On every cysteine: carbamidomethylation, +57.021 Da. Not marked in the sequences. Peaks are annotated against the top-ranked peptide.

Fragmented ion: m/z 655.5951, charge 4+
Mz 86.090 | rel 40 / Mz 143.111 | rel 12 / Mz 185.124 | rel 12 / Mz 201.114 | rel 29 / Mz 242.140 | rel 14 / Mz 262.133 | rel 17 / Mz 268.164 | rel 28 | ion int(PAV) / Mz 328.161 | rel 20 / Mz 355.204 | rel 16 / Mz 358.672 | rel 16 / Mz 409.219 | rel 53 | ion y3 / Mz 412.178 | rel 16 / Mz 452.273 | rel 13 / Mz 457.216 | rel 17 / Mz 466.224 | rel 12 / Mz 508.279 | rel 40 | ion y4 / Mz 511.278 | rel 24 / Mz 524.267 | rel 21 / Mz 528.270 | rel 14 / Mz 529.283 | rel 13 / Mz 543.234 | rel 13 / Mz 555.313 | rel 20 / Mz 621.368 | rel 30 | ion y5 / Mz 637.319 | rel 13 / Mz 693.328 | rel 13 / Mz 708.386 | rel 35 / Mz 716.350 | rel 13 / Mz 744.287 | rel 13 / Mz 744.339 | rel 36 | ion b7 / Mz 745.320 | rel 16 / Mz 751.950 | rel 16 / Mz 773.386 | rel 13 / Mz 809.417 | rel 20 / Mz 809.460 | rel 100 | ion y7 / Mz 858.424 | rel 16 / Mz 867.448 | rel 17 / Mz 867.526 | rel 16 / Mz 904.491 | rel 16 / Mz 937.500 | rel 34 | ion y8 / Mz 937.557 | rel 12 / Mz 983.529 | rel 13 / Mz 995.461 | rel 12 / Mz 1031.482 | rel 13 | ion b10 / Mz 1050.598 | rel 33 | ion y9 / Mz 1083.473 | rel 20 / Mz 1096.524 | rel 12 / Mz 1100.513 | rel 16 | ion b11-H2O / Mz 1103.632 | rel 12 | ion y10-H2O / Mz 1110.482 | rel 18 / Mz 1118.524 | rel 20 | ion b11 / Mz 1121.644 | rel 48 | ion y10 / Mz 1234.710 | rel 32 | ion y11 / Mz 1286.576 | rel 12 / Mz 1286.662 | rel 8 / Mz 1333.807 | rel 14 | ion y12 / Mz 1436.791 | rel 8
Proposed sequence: GLGQECVLSSSPAVLALQTSLVFSR (confidence 99%)
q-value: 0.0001

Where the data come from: The origin of the sample is Homo sapiens. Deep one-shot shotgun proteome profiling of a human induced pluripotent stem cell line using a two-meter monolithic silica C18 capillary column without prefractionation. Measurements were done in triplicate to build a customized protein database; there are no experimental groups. The sample: strain: induced pluripotent stem cell line 606A1, passage 46; material: cell lysate. The proteins underwent trypsin digestion. Measurements were performed with TripleTOF 5600 as the instrument.